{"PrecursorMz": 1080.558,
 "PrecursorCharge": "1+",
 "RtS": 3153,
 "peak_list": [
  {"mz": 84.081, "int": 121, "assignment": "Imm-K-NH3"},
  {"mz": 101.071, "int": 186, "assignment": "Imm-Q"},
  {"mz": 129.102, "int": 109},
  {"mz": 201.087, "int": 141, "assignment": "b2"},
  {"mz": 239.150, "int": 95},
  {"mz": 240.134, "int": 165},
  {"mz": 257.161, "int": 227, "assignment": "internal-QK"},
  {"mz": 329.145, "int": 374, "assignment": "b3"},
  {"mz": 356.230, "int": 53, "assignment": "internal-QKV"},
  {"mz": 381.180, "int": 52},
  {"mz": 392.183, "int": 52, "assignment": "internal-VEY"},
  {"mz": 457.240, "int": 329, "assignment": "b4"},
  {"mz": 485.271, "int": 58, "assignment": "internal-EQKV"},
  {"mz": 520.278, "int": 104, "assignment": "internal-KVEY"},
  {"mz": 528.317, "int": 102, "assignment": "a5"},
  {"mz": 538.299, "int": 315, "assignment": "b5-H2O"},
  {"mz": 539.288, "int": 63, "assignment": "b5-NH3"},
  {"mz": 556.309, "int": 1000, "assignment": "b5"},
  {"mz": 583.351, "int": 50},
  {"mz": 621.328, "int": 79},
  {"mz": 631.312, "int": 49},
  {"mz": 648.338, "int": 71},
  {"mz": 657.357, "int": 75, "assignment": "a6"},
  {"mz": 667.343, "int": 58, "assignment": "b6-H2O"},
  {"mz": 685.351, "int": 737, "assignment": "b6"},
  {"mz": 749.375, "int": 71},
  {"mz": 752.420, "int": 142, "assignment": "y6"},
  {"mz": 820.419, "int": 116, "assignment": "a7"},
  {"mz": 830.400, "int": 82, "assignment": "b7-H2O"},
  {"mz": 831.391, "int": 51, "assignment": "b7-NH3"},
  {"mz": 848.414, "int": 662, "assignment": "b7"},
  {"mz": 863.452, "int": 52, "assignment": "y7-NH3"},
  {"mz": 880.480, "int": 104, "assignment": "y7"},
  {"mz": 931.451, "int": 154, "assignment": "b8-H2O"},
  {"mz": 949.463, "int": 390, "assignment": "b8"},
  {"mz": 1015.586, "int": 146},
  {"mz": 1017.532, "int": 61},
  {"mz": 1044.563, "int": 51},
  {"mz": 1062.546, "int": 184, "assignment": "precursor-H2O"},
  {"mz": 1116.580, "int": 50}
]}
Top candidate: AEQKVEYTL
Match probability: 99%
Modifications: none
Calculated mass: 1079.5499 Da
Cleavages seen: 7 of 8
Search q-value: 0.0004
Taxon: Homo sapiens

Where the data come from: Organism of origin: Homo sapiens. Conditions of this sample: strain: HMy2.C1R transfected with HLA-B*40:02; material: B lymphoblastoid cells; extract: HLA class I-bound peptides (W6/32 immunoaffinity, acid elution). The samples were not digested with a protease. The peptide ions were fragmented by HCD; the mass spectrometer was Q Exactive.